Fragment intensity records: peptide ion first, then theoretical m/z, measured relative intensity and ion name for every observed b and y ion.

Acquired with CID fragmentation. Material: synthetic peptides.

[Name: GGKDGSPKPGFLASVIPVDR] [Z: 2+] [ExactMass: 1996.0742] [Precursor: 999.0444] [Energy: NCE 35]
M/Z | int % | label
:--- | :--- | :---
358.172 | 3 | b4
486.267 | 26 | y4
502.226 | 13 | b6
599.351 | 13 | y5
635.861 | 5 | y12++
698.420 | 8 | y6
699.909 | 3 | y13++
727.373 | 13 | b8
748.435 | 5 | y14++
785.452 | 13 | y7
791.951 | 36 | y15++
804.941 | 3 | b17++
820.462 | 41 | y16++
824.426 | 5 | b9
854.475 | 5 | b18++
856.489 | 8 | y8
877.975 | 13 | y17++
881.448 | 26 | b10
911.989 | 8 | b19++
942.023 | 15 | y18++
969.573 | 15 | y9
970.534 | 67 | y19++
1028.516 | 5 | b11
1116.641 | 3 | y10
1141.600 | 5 | b12
1173.663 | 5 | y11
1212.637 | 3 | b13
1270.715 | 100 | y12
1398.810 | 13 | y13
1495.863 | 28 | y14
1511.822 | 28 | b16
1639.917 | 5 | y16
1822.970 | 26 | b19

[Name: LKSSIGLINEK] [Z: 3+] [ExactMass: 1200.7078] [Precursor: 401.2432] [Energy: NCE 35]
M/Z | int % | label
:--- | :--- | :---
147.113 | 1 | y1
252.145 | 40 | y4++
276.155 | 2 | y2
293.682 | 4 | b6++
337.198 | 60 | y6++
350.224 | 28 | b7++
390.198 | 42 | y3
406.766 | 9 | b8++
416.250 | 3 | b4
463.787 | 1 | b9++
480.772 | 4 | y9++
503.282 | 100 | y4
528.308 | 1 | b10++
529.334 | 34 | b5
544.819 | 13 | y10++
586.356 | 24 | b6
616.366 | 12 | y5
673.388 | 35 | y6
699.440 | 18 | b7

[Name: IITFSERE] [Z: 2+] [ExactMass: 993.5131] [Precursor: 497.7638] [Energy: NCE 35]
M/Z | int % | label
:--- | :--- | :---
227.175 | 25 | b2
304.162 | 2 | y2
328.223 | 7 | b3
384.680 | 5 | y6++
424.237 | 5 | b7++
433.204 | 4 | y3
475.292 | 3 | b4
520.236 | 13 | y4
562.324 | 1 | b5
667.305 | 14 | y5
768.352 | 100 | y6
847.467 | 5 | b7
881.436 | 2 | y7